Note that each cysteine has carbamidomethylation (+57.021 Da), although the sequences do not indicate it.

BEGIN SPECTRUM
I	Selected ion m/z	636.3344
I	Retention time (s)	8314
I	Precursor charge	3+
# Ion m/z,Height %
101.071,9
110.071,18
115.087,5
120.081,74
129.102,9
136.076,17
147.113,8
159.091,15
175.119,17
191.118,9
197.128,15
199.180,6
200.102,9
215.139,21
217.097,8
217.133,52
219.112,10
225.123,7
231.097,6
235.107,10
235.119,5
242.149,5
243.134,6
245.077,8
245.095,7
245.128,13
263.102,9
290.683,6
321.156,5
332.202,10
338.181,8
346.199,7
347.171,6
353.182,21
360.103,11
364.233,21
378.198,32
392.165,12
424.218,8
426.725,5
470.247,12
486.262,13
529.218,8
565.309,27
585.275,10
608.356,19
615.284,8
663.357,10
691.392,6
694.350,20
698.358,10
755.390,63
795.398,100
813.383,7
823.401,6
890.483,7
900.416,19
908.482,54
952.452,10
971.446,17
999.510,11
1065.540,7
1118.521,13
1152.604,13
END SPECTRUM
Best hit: LLHPFM(+15.99)PFITENLYR
Probability: 99%
PTMs: oxidation on M6 | Formula: C91H135N21O22S | Mass error: +0.1 ppm | Explained intensity: 66% | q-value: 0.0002 | Residues the ladder does not order: L1-H3, P4-F5, N12-L13
Explained peaks: 110.071 imm(H) | 120.081 imm(F) | 136.076 imm(Y) | 175.119 y1 | 197.128 internal IT-H2O | 199.180 a2 | 215.139 internal IT | 217.133 internal PF-CO | 231.097 internal TE | 235.119 internal HP | 245.095 internal M(+15.99)P | 245.128 internal PF | 321.156 y2-NH3 | 338.181 y2 | 364.233 b3 | 378.198 b6²⁺ | 392.165 internal PFM(+15.99) | 426.725 b7²⁺ | 529.218 internal HPFM(+15.99) | 565.309 y4 | 608.356 b5 | 691.392 b6-CH4SO | 694.350 y5 | 755.390 b6 | 795.398 y6 | 908.482 y7 | 999.510 b8 | 1152.604 y9
Further peaks fit a co-eluting peptide: ELQAFAQFASDLDAHSR, 3+, precursor 635.97. Ions: 243.134 b2 | 470.247 y4 | 585.275 y5 | 698.358 y6 | 813.383 y7 | 900.416 y8 | 971.446 y9 | 1118.521 y10

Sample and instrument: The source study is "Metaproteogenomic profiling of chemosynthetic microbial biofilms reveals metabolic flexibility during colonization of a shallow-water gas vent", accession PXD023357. Cleavage enzyme: trypsin.